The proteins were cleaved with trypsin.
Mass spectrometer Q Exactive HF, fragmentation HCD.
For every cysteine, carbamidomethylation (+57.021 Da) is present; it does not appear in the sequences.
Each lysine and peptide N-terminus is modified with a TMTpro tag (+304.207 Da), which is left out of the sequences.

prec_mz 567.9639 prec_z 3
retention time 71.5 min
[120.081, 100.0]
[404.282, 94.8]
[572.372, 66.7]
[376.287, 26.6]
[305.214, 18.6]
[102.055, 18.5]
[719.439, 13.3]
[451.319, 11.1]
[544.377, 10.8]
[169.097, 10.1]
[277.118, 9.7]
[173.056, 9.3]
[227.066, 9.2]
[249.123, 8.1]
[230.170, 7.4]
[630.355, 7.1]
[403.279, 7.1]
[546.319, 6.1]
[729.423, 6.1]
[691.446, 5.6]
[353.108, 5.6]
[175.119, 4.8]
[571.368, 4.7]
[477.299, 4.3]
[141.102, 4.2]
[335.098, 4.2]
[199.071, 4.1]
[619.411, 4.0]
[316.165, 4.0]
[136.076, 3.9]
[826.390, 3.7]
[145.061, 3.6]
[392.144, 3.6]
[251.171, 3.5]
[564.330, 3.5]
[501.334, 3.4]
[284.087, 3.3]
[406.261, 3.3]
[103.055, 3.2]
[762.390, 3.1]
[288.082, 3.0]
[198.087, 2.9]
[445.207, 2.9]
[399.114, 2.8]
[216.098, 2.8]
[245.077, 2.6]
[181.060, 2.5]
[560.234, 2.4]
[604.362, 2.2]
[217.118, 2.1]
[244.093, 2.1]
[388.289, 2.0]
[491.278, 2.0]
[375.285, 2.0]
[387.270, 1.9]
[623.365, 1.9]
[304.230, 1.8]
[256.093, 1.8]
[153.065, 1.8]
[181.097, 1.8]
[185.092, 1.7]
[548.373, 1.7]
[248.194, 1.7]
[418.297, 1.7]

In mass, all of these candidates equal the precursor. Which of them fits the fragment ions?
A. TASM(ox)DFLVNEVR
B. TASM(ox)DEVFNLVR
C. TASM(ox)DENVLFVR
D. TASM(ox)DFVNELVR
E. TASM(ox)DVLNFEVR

D, which is TASM(ox)DFVNELVR.

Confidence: 0.99
Ions assigned: 102.06 -> imm. E, 120.08 -> imm. F, 175.12 -> y1, 305.21 -> whole tag, 387.27 -> y3, 406.26 -> b1, 477.30 -> b2, 546.32 -> b3-H2O, 564.33 -> b3, 630.36 -> y5, 729.42 -> y6, 762.39 -> b5-CH4SO, 826.39 -> b5